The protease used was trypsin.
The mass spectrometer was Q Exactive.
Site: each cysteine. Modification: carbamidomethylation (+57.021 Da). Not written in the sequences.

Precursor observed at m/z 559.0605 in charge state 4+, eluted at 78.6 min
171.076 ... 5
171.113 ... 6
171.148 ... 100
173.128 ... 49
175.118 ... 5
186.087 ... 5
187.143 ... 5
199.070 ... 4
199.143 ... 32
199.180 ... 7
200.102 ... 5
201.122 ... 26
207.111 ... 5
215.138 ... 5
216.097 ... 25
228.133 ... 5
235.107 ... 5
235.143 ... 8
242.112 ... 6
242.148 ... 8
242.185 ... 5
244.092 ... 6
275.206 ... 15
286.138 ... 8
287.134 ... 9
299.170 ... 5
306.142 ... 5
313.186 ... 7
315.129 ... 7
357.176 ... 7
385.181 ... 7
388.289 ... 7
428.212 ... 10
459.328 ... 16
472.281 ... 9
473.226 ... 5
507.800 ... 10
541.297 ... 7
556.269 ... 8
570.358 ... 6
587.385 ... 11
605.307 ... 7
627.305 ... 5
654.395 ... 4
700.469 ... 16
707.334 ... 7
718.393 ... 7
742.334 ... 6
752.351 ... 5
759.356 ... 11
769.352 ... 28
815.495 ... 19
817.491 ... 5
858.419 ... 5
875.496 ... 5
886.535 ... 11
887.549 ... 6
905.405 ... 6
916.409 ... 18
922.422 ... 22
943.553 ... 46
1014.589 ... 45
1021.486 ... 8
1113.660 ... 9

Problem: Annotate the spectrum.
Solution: 275.21 = y2; 388.29 = y3; 459.33 = y4; 587.39 = y5; 700.47 = y6; 815.50 = y7; 886.54 = y8; 943.55 = y9; 472.28 = y9++; 1014.59 = y10; 507.80 = y10++; 1113.66 = y11; 199.14 = b2; 570.36 = y5-NH3; 171.15 = a2; 171.11 = int VA; 173.13 = int VT-CO; 186.09 = int NA; 200.10 = int QA; 201.12 = int VT; 207.11 = int AY-CO; 216.10 = int TN; 228.13 = int VAG; 235.11 = int AY; 242.15 = int LQ; 242.19 = int LK; 244.09 = int GAD; 287.13 = int TNA; 299.17 = int VAGA; 306.14 = int AAY; 313.19 = int LQA; 315.13 = int AGAD; 357.18 = int DLQ; 428.21 = int ADLQ

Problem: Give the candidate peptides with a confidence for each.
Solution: {"VVTNADSKAAYVAGADLQALKK": "99%"}

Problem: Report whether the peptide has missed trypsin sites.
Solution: missed=2; after K8 and K21.